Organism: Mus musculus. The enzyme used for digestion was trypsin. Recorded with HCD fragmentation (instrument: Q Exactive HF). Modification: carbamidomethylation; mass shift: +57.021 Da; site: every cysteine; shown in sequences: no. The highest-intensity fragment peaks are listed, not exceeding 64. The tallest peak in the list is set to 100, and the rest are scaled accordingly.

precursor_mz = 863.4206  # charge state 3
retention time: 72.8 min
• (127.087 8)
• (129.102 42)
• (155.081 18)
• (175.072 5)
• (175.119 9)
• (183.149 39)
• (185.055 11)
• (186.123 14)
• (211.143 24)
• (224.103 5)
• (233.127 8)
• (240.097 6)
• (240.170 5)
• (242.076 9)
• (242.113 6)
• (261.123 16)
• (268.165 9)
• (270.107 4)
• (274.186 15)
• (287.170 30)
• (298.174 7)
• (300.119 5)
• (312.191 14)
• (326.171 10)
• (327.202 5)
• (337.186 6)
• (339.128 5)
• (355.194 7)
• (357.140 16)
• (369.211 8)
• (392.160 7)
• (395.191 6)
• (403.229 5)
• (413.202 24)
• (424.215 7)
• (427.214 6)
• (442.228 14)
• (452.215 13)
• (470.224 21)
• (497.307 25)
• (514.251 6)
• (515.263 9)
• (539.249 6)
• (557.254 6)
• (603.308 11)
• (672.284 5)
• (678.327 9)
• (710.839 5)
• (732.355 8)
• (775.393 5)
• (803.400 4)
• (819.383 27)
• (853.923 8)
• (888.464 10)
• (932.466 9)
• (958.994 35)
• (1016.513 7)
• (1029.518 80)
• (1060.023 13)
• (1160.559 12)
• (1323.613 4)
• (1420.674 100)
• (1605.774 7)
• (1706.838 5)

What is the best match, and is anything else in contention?
DSGPLSDPITGKPYMPLSEAEEVR
Assignment confidence: secure, 99%

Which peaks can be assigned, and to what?
| m/z | ion |
|---|---|
| 127.087 | int GP-CO |
| 155.081 | int GP |
| 175.072 | a2 |
| 175.119 | y1 |
| 183.149 | int PL-CO |
| 185.055 | b2-H2O |
| 186.123 | int GK |
| 211.143 | int PL |
| 224.103 | int SGP-H2O |
| 233.127 | int PY-CO |
| 242.076 | b3-H2O |
| 242.113 | int SGP |
| 261.123 | int PY |
| 268.165 | int GPL |
| 274.186 | y2 |
| 287.170 | int TGK |
| 298.174 | int PLS |
| 300.119 | int SDP |
| 312.191 | int PIT |
| 326.171 | int DPI |
| 339.128 | b4-H2O |
| 355.194 | int SGPL |
| 357.140 | b4 |
| 369.211 | int PITG |
| 392.160 | int PYM |
| 403.229 | y3 |
| 413.202 | int PLSD |
| 442.228 | a5 |
| 452.215 | b5-H2O |
| 470.224 | b5 |
| 497.307 | int PITGK |
| 515.263 | y9++ |
| 539.249 | b6-H2O |
| 557.254 | b6 |
| 603.308 | y5 |
| 672.284 | b7 |
| 710.839 | y12++ |
| 732.355 | y6 |
| 803.400 | y14++ |
| 819.383 | y7 |
| 853.923 | y15++ |
| 932.466 | y8 |
| 958.994 | y17++ |
| 1016.513 | y18++ |
| 1029.518 | y9 |
| 1060.023 | y19++ |
| 1160.559 | y10 |
| 1323.613 | y11 |
| 1420.674 | y12 |
| 1706.838 | y15 |

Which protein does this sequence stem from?
ATP-dependent RNA helicase DHX30 (Dhx30, Q99PU8), residues 412 to 435 (shared; other genes: 1).

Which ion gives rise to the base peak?
The peak at m/z 1420.674 comes from y12, that is, the last 12 residues (PYMPLSEAEEVR), charge 1+.